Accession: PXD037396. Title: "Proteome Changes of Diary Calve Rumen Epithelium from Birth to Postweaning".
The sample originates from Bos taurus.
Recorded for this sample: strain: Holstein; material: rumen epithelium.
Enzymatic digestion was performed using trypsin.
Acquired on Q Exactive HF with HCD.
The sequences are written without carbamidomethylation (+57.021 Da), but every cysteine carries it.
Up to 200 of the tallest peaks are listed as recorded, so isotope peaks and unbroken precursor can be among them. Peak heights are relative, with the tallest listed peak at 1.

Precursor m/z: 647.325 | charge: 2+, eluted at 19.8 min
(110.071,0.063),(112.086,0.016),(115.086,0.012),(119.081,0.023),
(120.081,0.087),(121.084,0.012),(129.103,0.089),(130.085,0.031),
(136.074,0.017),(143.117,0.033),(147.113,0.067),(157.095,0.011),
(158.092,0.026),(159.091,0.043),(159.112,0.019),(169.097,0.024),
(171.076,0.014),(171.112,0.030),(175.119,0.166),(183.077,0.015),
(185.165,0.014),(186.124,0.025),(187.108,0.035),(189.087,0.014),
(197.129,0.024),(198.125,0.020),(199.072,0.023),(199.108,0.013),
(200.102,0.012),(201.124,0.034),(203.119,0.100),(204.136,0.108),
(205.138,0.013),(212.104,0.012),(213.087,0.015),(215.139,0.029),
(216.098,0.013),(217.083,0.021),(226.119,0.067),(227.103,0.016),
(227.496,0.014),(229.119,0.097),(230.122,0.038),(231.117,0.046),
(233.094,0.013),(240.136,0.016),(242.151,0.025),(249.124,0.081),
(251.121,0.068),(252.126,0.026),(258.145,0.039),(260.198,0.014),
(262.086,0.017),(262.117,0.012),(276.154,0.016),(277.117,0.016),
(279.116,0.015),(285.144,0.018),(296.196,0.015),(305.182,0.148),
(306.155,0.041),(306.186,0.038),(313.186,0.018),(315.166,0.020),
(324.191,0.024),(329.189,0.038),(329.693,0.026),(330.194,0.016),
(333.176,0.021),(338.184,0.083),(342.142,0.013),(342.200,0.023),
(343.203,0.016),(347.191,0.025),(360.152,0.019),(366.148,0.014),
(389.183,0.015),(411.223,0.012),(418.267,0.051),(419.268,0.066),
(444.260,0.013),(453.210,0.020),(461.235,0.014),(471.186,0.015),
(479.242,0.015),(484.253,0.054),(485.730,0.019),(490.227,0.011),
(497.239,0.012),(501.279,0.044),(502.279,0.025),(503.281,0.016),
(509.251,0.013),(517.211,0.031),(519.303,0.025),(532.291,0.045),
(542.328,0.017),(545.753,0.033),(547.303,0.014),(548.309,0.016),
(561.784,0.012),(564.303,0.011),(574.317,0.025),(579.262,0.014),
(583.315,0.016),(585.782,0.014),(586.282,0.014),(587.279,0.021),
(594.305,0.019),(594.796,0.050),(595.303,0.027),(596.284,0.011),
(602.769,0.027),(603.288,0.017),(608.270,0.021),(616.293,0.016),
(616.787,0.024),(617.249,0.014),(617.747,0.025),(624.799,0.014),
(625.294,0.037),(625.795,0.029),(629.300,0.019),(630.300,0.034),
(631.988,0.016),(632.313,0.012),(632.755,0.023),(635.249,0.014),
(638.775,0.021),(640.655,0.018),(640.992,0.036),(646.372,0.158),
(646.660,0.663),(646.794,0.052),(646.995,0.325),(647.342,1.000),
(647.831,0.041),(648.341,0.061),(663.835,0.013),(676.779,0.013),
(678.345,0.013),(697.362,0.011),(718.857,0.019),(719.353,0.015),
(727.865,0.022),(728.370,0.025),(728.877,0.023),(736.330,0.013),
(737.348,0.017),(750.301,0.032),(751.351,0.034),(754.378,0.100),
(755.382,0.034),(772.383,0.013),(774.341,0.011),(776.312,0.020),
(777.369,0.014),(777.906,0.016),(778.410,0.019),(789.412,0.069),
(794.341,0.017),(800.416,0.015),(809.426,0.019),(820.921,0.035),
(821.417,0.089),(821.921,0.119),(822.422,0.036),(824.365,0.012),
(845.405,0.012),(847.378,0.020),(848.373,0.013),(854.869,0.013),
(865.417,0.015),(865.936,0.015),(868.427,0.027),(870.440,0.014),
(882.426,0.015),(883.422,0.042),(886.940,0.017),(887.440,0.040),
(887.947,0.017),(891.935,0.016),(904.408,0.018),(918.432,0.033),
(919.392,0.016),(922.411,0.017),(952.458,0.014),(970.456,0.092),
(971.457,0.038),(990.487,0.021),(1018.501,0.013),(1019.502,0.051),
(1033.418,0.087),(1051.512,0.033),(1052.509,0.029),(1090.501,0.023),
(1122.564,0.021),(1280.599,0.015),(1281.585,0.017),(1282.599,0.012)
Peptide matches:
  (-17.03)-QLVSEGNVHAEK (near certain)
Modifications: cyclisation to pyroglutamate on the N-terminus
Formula: C55H88N16O20
Calculated monoisotopic mass: 1292.6361 Da
Explained intensity: 12%
Backbone bonds with an ion: 9 of 11
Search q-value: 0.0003
From protein: Spectrin beta chain (SPTBN2, A0AAA9TLS4)
Residues: 1265-1276
Measured neutral mass: 1292.635 Da
Order not shown by the fragments: Q1-V3
Fragment matches:
147.113 y1
276.154 y2
347.191 y3
484.253 y4
583.315 y5
697.362 y6
754.378 y7
883.422 y8
970.456 y9
485.730 y9++
324.191 b3
411.223 b4
1018.501 b10
129.103 y1-H2O
130.085 y1-NH3
258.145 y2-H2O
737.348 y7-NH3
865.417 y8-H2O
1051.512 y10-H2O
197.129 a2
296.196 a3
110.071 Imm-H
755.382 y7 M+1
971.457 y9 M+1
1052.509 y10-H2O M+1
Probably mixed in: EFTESQLQEGK/2 at m/z 648.31, with b2 277.117, y3 333.176, y4 461.235, y5 574.317, y7 789.412, y9 1019.502